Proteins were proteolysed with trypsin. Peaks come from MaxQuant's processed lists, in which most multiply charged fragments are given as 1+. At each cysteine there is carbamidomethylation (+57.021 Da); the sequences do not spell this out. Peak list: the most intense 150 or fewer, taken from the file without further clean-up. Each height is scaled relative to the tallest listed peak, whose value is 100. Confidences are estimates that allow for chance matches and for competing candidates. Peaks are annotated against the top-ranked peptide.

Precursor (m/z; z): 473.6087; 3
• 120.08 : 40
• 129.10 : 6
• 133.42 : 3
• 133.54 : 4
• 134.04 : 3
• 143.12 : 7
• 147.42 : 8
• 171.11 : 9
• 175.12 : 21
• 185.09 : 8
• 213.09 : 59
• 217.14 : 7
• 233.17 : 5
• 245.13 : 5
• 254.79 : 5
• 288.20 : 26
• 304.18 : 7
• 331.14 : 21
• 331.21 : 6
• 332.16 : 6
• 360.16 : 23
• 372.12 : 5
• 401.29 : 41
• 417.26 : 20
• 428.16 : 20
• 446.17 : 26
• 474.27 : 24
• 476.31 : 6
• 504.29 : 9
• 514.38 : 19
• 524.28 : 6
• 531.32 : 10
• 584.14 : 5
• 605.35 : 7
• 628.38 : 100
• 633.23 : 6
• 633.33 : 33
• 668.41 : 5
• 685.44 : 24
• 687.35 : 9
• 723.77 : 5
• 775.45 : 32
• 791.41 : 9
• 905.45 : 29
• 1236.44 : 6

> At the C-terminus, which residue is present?
R, arginine.

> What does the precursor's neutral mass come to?
M = (m/z − 1.00728) × 3 = 1417.804 Da.

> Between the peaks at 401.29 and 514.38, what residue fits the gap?
The peaks are 113.09 apart, matching leucine or isoleucine (L/I) with residue mass 113.08.

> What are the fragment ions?
F immonium (120.08); y1+ (175.12); y2+ (288.20); b2+ (304.18); y3+ (401.29); b3+ (417.26); b4+ (504.29); y4+ (514.38); a5+ (605.35); b5+ (633.33); y6-NH3+ (668.41); y6+ (685.44); b7+ (791.41); b8+ (905.45)

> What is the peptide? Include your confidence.
RFISETGNLIIR
Certainty: firm
Lower-ranked matches: none

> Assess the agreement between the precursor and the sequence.
The calculated value is m/z 473.6087, and the resulting error is +0.1 ppm.

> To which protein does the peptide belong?
Contactin (LOC113500766, A0A7E5WB93, Trichoplusia ni), residues 718 to 729.